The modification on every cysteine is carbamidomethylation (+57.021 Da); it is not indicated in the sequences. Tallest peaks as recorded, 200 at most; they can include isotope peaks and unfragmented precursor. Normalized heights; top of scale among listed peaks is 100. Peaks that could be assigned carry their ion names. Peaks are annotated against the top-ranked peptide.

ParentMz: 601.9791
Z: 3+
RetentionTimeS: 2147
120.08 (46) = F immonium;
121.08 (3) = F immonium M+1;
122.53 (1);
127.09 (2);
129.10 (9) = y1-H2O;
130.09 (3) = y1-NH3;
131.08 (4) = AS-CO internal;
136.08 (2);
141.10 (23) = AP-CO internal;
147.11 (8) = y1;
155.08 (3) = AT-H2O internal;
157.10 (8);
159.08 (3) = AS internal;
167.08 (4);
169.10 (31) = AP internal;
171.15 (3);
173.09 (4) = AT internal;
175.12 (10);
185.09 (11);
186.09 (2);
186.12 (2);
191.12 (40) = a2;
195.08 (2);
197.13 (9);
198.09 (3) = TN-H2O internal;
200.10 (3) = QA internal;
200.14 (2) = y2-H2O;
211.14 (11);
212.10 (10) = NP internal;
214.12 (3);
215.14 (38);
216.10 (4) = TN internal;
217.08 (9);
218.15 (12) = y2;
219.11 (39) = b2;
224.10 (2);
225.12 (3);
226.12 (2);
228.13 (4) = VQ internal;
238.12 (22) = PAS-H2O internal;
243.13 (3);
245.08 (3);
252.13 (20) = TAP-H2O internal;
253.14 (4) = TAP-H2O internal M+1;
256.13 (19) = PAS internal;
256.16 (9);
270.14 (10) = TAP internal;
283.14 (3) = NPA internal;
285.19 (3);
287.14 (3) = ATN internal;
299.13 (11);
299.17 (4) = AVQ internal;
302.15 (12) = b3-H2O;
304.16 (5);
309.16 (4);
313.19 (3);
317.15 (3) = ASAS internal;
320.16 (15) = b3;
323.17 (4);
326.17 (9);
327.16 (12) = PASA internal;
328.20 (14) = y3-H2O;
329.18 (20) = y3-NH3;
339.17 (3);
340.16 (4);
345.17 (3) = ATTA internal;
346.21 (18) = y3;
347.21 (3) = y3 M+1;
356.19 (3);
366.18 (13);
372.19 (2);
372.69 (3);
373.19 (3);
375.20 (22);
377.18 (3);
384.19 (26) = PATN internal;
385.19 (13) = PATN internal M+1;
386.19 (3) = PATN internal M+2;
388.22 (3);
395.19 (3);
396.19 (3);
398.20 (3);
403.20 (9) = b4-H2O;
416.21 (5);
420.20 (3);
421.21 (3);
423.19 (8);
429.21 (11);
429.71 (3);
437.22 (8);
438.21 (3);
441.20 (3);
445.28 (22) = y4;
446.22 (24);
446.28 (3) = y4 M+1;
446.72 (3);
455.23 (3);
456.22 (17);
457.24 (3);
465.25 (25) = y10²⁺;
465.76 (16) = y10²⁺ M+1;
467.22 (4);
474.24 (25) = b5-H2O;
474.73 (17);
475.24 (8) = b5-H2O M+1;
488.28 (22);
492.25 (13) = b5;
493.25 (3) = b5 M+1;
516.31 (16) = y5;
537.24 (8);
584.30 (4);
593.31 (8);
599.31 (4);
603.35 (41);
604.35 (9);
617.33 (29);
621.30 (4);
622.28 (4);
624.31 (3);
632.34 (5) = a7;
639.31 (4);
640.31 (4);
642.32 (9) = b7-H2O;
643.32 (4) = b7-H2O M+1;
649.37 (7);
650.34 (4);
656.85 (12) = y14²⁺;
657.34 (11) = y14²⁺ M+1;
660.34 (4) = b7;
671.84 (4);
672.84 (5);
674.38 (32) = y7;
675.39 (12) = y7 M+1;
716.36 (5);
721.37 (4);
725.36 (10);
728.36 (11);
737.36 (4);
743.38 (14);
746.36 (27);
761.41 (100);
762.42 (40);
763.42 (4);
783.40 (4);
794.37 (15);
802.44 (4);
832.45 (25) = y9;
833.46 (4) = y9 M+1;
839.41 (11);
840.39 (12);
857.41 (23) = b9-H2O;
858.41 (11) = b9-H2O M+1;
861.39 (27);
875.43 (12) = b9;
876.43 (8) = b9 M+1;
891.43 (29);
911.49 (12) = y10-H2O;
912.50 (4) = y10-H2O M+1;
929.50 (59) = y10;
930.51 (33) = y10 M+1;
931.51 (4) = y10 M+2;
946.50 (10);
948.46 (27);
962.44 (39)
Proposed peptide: FATTAPATNPASASAVQAK (very strong, 99%)
Elemental formula: C78H126N22O27; Calculated monoisotopic mass: 1802.9163 Da; Precursor error: -0.4 ppm; Share of listed intensity explained: 50%; Cleavages seen: 12 of 18; Source protein: Medium/long-chain-fatty-acid--CoA ligase FadD6 (fadD6, O05307); Order taken from the database: F1-A2, T4-A5, P6-A7, T8-N9, A11-S12, A13-S14
Probable co-eluting peptide: ELTDEELAER, charge 2, m/z 602.79; its peaks: y1 (175.12), b2 (243.13), y2 (304.16), y3 (375.20), y4 (488.28), y5 (617.33), y6 (746.36), y7 (861.39), y8 (962.44)

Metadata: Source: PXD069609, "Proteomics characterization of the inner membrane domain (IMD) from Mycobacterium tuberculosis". This sample is of Mycobacterium tuberculosis TBR27 origin. Membrane domains of Mycobacterium tuberculosis were separated by sucrose density gradient into the inner membrane domain (IMD) and the conventional plasma membrane-cell wall fraction (PM-CW). Proteomes were compared in biological triplicates. A separate IP experiment used PyrD-HA to purify IMD vesicles, with wild-type as negative control. Sample conditions: material: inner membrane domain fraction; medium: Middlebrook 7H9 with OADC. For digestion, trypsin was used. Tandem mass spectra were obtained on Q Exactive.